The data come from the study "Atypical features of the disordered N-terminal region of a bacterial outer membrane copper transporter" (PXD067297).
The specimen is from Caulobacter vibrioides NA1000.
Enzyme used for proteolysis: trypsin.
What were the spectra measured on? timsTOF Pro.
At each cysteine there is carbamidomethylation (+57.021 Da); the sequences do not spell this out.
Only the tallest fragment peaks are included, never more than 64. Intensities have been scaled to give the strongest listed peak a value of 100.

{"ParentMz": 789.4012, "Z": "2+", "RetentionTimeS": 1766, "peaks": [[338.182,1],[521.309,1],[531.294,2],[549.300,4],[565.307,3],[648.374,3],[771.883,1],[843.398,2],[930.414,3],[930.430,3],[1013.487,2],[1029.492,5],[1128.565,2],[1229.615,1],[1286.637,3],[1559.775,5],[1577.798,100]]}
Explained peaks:
338.182	y2
521.309	a5
531.294	b5-H2O
549.300	b5
565.307	y4
648.374	b6
843.398	y6
930.430	y7
1013.487	b9
1029.492	y8
1128.565	y9
1229.615	y10
1286.637	y11
1577.798	prec
Peptide: KYGTVVSYDLNYR (high)
Modifications: none | Theoretical neutral mass: 1576.7886 Da | Mass error: -0.4 ppm | Matched intensity: 94% | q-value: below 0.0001 | Protein match: 2-dehydro-3-deoxygluconokinase (CCNA_01563, A0A0H3C7R2) | Residues: 180-192 | Organism: Caulobacter vibrioides | Precursor neutral mass: 1576.788 Da